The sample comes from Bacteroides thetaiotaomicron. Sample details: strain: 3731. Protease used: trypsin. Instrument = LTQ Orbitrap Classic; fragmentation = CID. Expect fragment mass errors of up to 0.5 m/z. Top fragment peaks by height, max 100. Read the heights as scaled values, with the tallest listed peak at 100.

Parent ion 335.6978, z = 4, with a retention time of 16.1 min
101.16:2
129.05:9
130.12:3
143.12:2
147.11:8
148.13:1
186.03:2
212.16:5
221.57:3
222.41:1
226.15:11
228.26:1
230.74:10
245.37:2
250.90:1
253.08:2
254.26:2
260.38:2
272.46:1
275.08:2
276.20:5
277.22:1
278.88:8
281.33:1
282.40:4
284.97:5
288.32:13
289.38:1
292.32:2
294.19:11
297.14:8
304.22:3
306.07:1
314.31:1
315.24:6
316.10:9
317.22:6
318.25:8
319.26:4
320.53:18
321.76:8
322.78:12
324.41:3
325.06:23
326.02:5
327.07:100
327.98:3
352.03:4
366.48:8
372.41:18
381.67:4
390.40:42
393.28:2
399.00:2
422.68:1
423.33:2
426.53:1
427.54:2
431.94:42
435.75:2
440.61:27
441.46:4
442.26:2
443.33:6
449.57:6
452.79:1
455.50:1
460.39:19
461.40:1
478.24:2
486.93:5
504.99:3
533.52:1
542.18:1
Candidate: KPAASKPVTQGQK (99%)
Formula: C58H102N18O18
Error: +0.1 ppm
Matched intensity: 40%
Bond coverage: 6 of 12
Protein match: Translation initiation factor IF-3 (infC, A0A0P0FBF2)
Protein positions: 179-191
Organism: Bacteroides thetaiotaomicron
Precursor neutral mass: 1338.762 Da
Fragment assignments:
mz,ion
101.16,a1
147.11,y1
226.15,b2
230.74,y4++
297.14,b3
325.06,y9+++
372.41,y11+++
390.40,b8++
431.94,b9-H2O++
440.61,b9++
460.39,y4
461.40,y4 isotope
486.93,y9++